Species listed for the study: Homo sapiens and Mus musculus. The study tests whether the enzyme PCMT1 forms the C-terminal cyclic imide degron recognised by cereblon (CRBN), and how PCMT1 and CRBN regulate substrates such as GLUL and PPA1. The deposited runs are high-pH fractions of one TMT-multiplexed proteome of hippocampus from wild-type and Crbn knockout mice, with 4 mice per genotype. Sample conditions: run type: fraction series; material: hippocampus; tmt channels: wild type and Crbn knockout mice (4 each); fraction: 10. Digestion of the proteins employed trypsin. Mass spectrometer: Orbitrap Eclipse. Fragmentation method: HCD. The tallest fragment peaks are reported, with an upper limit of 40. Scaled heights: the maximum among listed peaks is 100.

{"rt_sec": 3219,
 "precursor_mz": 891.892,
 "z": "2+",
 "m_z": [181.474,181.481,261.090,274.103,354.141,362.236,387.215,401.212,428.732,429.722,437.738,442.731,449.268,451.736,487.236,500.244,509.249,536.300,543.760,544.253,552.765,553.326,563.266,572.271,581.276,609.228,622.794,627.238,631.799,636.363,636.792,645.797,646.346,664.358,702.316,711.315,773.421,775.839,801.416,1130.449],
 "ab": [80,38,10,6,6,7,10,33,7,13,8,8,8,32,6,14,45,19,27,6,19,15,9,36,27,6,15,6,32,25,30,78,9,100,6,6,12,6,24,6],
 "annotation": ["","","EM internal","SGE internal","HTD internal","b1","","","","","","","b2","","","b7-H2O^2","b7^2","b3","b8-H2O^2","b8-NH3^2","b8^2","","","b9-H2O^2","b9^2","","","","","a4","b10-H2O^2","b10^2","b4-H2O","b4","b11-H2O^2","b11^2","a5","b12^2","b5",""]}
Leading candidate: [TMTpro]-GSSQHTDSGEMEVD
Confidence: 0.99
Mods: a TMTpro tag on the N-terminus; Cleavages seen: 11 of 13; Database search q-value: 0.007; Measured neutral mass: 1781.769 Da; Stretches of unproven order: T6-D7, V13-D14